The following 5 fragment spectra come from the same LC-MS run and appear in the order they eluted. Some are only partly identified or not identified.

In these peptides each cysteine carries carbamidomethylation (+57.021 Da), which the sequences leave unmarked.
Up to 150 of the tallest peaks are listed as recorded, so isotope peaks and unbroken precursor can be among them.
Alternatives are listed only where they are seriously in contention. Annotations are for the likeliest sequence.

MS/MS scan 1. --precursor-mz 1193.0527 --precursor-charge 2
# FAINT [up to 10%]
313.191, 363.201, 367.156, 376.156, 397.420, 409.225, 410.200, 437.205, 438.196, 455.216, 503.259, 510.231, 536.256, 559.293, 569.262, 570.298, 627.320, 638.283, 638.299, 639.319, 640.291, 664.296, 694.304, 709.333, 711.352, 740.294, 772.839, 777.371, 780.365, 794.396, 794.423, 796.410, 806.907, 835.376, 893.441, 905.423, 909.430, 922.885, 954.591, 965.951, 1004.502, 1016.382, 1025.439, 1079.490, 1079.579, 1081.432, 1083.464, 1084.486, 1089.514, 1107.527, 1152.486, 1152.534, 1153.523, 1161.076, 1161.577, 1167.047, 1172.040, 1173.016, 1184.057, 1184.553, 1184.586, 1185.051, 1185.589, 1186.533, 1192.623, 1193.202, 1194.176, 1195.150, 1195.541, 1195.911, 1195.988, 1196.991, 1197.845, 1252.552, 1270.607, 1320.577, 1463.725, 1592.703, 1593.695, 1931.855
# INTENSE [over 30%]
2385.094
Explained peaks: 363.201 [y3]; 510.231 [y4]; 638.299 [y6]; 709.333 [y7]; 780.365 [y8]; 1152.486 [y12]; 965.951 [y19++]; 455.216 [b5]; 794.396 [b8]; 909.430 [b9]; 503.259 [y5-CH4SO]; 367.156 [b4-NH3]; 438.196 [b5-NH3]; 664.296 [b7-NH3]; 777.371 [b8-NH3]; 1184.057 [parent-H2O++]; 2385.094 [parent]; 1184.553 [parent-H2O++ isotope]
Peptide call: QTGPAPELDPQVADDAAAAGM[Oxidation]TSR - 0.60

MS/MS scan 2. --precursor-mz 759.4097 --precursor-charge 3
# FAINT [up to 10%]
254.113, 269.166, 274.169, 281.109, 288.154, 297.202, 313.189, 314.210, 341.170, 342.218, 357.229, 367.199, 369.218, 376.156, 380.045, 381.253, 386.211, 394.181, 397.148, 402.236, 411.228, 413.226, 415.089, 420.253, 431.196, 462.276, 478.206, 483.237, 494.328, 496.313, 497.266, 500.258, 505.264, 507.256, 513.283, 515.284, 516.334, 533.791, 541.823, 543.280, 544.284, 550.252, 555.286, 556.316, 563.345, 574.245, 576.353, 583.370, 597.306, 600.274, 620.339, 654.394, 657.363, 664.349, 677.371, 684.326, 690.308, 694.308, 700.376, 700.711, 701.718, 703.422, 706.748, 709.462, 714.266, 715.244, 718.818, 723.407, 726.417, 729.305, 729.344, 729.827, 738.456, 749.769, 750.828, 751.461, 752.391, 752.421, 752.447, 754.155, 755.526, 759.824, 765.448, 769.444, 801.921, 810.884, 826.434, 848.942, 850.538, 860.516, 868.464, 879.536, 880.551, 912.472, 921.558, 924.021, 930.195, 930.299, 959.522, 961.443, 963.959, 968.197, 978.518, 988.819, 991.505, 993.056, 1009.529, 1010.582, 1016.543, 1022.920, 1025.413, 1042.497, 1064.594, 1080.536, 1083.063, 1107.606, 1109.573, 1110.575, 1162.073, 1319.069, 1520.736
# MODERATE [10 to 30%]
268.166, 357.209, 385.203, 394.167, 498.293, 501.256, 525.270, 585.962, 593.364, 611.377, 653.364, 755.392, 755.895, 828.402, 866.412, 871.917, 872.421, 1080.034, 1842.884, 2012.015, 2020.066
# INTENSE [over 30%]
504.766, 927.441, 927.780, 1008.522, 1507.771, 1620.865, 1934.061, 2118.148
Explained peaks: 274.169 [y4++]; 1008.522 [y9]; 504.766 [y9++]; 1109.573 [y10]; 555.286 [y10++]; 1507.771 [y14]; 1620.865 [y15]; 924.021 [y17++]; 1934.061 [y18]; 2118.148 [y20]; 543.280 [b6]; 769.444 [b8]; 991.505 [y9-NH3]; 801.921 [y15-H2O++]; 525.270 [b6-H2O]; 515.284 [a6]; 268.166 [int LPG]; 288.154 [int SSL]; 314.210 [int SLI]; 498.293 [int PSSLI]; 597.306 [int PGLMTP]; 611.377 [int PSSLIL]; 505.264 [y9++ isotope]; 544.284 [b6 isotope]; 1009.529 [y9 isotope]; 1110.575 [y10 isotope]
Peptide call: SAPSSLILPGLMTPSGGYKPFR - 0.90
PTMs: none
Theoretical neutral mass: 2275.2035 Da
Mass error: +1.7 ppm
Backbone bonds with an ion: 9 of 21
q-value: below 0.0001
Organism: Caulobacter vibrioides

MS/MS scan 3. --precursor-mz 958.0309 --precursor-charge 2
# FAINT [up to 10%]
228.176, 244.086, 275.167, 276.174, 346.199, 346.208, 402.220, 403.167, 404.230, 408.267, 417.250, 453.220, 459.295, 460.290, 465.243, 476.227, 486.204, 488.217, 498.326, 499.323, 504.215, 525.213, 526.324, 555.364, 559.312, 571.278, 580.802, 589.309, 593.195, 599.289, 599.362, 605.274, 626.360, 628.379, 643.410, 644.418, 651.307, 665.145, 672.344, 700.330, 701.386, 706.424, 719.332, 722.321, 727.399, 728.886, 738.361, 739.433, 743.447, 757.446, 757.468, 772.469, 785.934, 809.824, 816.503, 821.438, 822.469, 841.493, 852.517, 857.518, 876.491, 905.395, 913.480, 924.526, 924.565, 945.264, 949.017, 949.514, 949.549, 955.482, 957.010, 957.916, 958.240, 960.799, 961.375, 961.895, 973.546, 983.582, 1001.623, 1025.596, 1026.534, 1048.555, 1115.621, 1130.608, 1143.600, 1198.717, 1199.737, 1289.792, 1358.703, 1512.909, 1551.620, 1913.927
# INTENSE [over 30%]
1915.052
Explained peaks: 275.167 [y3]; 346.208 [y4]; 459.295 [y5]; 643.410 [y7]; 772.469 [y8]; 599.362 [y12++]; 706.424 [y14++]; 1512.909 [y15]; 403.167 [b3]; 504.215 [b4]; 1143.600 [b10]; 672.344 [b12++]; 728.886 [b13++]; 841.493 [y16-NH3++]; 486.204 [b4-H2O]; 599.289 [b5-H2O]; 700.330 [b6-H2O]; 1026.534 [b9-H2O]; 949.017 [parent-H2O++]; 1915.052 [parent]; 644.418 [y7 isotope]; 949.514 [parent-H2O++ isotope]
Peptide call: DTWTITPTKVEALIAAGK - 0.60

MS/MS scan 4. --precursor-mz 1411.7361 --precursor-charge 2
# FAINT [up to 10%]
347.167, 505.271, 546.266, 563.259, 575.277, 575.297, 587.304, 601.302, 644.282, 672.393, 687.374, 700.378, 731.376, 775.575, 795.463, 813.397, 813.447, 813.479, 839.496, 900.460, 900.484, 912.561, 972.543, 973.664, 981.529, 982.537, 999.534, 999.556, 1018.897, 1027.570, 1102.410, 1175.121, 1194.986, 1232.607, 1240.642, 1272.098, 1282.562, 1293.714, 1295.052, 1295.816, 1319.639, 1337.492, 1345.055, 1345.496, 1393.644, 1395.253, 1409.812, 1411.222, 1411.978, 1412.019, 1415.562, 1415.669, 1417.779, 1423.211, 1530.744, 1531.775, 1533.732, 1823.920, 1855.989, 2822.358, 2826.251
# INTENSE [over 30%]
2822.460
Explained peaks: 347.167 [y3]; 575.277 [y5]; 731.376 [y7]; 1232.607 [y12]; 1319.639 [y13]; 1530.744 [y15]; 1823.920 [y18]; 1175.121 [y23++]; 587.304 [b6]; 700.378 [b7]; 813.479 [b8]; 999.534 [b10]; 1415.669 [y14-H2O]; 795.463 [b8-H2O]; 981.529 [b10-H2O]; 672.393 [a7]; 2822.460 [parent]; 982.537 [b10-H2O isotope]
Peptide call: VSGTELLLDAPPVPNSPLYGAGVEVGDR - 0.60

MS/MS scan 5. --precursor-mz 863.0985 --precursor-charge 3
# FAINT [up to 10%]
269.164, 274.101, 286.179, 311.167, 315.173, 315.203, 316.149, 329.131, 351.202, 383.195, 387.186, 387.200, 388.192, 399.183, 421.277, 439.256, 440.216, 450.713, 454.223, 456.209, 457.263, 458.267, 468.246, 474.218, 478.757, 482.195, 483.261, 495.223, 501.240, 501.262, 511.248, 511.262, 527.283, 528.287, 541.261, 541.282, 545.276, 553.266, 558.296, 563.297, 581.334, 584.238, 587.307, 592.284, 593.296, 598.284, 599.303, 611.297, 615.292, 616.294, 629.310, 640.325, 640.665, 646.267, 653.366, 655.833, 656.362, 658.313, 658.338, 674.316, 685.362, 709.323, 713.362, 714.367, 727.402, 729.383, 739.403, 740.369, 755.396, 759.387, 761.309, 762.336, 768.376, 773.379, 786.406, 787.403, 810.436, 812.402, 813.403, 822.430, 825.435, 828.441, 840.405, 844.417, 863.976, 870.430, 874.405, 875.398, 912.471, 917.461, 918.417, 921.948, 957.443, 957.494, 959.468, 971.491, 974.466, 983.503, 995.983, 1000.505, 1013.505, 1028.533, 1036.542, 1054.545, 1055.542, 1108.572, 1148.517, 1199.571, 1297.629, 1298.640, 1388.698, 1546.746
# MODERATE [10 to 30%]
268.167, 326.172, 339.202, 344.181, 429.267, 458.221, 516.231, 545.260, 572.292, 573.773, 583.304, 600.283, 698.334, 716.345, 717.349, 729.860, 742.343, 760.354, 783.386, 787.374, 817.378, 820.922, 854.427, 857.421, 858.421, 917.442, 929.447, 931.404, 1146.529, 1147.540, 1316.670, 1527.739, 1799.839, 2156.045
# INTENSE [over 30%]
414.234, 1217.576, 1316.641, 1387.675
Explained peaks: 414.234 [y5]; 656.362 [y7]; 727.402 [y8]; 929.447 [y10]; 344.181 [b3]; 457.263 [b4]; 572.292 [b5]; 629.310 [b6]; 760.354 [b7]; 817.378 [b8]; 918.417 [b9]; 1146.529 [b11]; 1217.576 [b12]; 1316.641 [b13]; 1387.675 [b14]; 326.172 [b3-H2O]; 439.256 [b4-H2O]; 611.297 [b6-H2O]; 742.343 [b7-H2O]; 1199.571 [b12-H2O]; 1527.739 [b16-H2O]; 2156.045 [b22-H2O]; 429.267 [a4]; 857.421 [parent-NH3+++]; 268.167 [int PVA]; 274.101 [int DSA]; 316.149 [int SID]; 339.202 [int PVAA]; 387.186 [int GTVE]; 388.192 [int GTVE isotope]
Peptide call: LTELDGMGTVEAVAASIDSALEPVAAG - 0.99
PTMs: none
Theoretical neutral mass: 2586.2735 Da
Mass error: +0.1 ppm
Backbone bonds with an ion: 15 of 26
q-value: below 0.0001
Organism: Caulobacter vibrioides

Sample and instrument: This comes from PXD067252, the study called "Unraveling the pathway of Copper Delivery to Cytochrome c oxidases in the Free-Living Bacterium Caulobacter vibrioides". Species: Caulobacter vibrioides NA1000. The sample: strain: NA1000; material: whole cells. Cleaved with trypsin. Instrument = timsTOF Pro.